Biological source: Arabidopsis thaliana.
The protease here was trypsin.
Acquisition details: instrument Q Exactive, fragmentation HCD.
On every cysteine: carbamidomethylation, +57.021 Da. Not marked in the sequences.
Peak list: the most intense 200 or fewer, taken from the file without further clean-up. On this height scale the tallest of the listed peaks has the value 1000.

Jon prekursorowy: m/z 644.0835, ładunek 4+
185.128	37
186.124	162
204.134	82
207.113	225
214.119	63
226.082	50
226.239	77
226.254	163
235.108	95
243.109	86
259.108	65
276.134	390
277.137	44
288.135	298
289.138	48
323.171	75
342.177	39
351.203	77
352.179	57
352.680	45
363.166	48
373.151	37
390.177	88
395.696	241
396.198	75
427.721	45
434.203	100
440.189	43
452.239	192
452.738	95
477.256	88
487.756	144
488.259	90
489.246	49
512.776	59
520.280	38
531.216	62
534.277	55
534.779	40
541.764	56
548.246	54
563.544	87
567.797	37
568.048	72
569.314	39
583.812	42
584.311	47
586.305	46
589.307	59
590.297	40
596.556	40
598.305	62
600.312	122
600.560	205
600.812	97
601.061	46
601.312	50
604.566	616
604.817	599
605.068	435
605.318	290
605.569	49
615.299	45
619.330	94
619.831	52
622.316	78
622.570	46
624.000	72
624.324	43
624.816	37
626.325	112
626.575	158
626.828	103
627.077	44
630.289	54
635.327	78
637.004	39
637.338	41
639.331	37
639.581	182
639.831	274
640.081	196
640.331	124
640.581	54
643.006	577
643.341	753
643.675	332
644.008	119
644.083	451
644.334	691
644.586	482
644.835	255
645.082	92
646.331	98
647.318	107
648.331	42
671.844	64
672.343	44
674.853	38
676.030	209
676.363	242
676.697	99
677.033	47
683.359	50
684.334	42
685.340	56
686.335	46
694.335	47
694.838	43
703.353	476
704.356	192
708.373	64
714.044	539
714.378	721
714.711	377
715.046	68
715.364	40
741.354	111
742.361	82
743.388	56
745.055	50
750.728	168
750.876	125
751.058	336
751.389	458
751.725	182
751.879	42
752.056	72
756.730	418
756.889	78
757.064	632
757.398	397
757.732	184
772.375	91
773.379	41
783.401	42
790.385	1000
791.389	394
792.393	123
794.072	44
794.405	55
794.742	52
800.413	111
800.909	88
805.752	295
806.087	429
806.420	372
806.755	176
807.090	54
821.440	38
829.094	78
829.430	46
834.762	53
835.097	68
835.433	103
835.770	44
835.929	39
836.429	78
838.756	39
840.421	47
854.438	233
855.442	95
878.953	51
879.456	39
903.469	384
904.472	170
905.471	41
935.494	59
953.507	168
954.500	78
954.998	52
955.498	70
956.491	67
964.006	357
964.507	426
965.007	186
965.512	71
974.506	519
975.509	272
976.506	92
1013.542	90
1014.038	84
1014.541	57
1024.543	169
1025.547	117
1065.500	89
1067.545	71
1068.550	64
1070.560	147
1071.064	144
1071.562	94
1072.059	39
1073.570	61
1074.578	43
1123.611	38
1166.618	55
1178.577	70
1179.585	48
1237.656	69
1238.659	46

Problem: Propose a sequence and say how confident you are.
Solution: ASFQNVGLDRPSDLVALSGGHTFGK, probability 99%

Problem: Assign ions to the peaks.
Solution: {"790.385": "y8", "714.378": "y21^3 isotope", "644.334": "precursor^4 isotope", "757.064": "y22^3 isotope", "604.566": "y23^4", "604.817": "y23^4 isotope", "714.044": "y21^3", "974.506": "y10", "644.586": "precursor^4 2nd isotope", "703.353": "y7", "644.083": "precursor^4", "605.068": "y23^4 2nd isotope", "806.087": "y23^3 isotope", "964.507": "y19^2 isotope", "756.730": "y22^3", "757.398": "y22^3 2nd isotope", "791.389": "y8 isotope", "276.134": "FQ internal", "903.469": "y9", "714.711": "y21^3 2nd isotope", "806.420": "y23^3 2nd isotope", "964.006": "y19^2", "288.135": "b3-H2O", "805.752": "y23^3", "605.318": "y23^4 3rd isotope", "639.831": "precursor-NH3^4", "975.509": "y10 isotope", "644.835": "precursor^4 3rd isotope", "676.363": "y20^3 isotope", "395.696": "y8^2", "207.113": "SF-CO internal", "676.030": "y20^3", "640.081": "precursor-NH3^4 isotope", "452.239": "y9^2", "704.356": "y7 isotope", "965.007": "y19^2 2nd isotope", "757.732": "y22^3 3rd isotope", "639.581": "precursor-H2O^4", "806.755": "y23^3 3rd isotope", "904.472": "y9 isotope", "186.124": "y2-H2O", "626.575": "y24^4 isotope", "1070.560": "y21^2", "1071.064": "y21^2 isotope", "487.756": "y10^2", "750.876": "b14^2", "640.331": "precursor-NH3^4 2nd isotope", "792.393": "y8 2nd isotope", "626.325": "y24^4", "800.413": "b15^2", "647.318": "b6", "835.433": "y24^3 2nd isotope", "626.828": "y24^4 2nd isotope", "434.203": "b4", "676.697": "y20^3 2nd isotope", "646.331": "y6", "235.108": "SF internal", "452.738": "y9^2 isotope", "1071.562": "y21^2 2nd isotope", "976.506": "y10 2nd isotope", "772.375": "y8-H2O", "1013.542": "y20^2", "488.259": "y10^2 isotope", "800.909": "b15^2 isotope", "390.177": "FQN internal", "243.109": "QN internal", "1014.038": "y20^2 isotope", "204.134": "y2", "351.203": "y3", "396.198": "y8^2 isotope", "568.048": "y22^4 isotope", "624.000": "y18^3", "965.512": "y19^2 3rd isotope", "715.046": "y21^3 3rd isotope", "835.097": "y24^3 isotope", "214.119": "NV internal", "531.216": "b5-NH3", "1073.570": "y11", "935.494": "y18^2", "589.307": "y5", "352.179": "y7^2", "1014.541": "y20^2 2nd isotope", "743.388": "y15^2", "685.340": "y7-H2O", "548.246": "b5", "630.289": "b6-NH3", "640.581": "precursor-NH3^4 3rd isotope", "834.762": "y24^3", "878.953": "y17^2", "489.246": "FQNV internal", "363.166": "SFQ internal", "289.138": "b3-H2O isotope", "694.335": "b13^2", "677.033": "y20^3 3rd isotope", "586.305": "y17^3", "352.680": "y7^2 isotope", "277.137": "FQ internal isotope", "627.077": "y24^4 3rd isotope", "835.770": "y24^3 3rd isotope", "1074.578": "y11 isotope", "694.838": "b13^2 isotope", "905.471": "y9 2nd isotope", "773.379": "y8-H2O isotope", "342.177": "QNV internal", "1072.059": "y21^2 3rd isotope", "879.456": "y17^2 isotope", "821.440": "y16^2", "185.128": "AL internal", "567.797": "y22^4"}